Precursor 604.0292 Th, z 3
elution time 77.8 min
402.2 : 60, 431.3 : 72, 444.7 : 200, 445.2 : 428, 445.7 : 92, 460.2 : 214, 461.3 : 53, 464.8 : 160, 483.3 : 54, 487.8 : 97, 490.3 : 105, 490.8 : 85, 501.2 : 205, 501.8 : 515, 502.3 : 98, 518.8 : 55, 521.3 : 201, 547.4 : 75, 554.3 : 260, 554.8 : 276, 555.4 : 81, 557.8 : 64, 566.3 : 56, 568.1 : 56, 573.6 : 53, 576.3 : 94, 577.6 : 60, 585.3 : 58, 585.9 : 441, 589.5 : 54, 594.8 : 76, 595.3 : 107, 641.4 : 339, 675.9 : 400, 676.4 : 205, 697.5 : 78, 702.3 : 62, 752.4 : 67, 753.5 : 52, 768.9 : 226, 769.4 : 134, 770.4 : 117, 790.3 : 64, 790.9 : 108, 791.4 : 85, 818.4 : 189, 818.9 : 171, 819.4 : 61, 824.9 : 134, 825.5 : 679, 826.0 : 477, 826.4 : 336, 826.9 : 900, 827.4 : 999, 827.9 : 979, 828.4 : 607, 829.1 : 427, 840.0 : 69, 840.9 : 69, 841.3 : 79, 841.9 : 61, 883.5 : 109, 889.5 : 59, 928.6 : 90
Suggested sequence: (tmtpro)-LK(tmtpro)EELEWVR
Match probability: 90%
Modified residues: a TMTpro tag on the N-terminus and a TMTpro tag on K2
Calculated mass: 1809.0646 Da
Matched intensity: 12%
Bond coverage: 5 of 8
Protein: Energy-dependent translational throttle protein EttA (ettA, A0A291Q8M3)
Residues whose order the peaks leave open: L1-E3, L5-E6
Peak assignments:
  460.2 y3
  702.3 y5
  490.3 b3(2+)
  554.8 b4(2+)
  675.9 b6(2+)
  768.9 b7(2+)
  818.4 b8(2+)
  461.3 y3+i

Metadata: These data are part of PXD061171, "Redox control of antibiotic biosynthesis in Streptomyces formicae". This one is from Streptomyces formicae. The sample: material: whole-cell biomass; medium: SFM agar; time: 5 days growth. Proteolysis was carried out with trypsin. Note that the data were acquired on Orbitrap Eclipse with CID fragmentation. Fragment masses are of low resolution, good to about 0.5 m/z.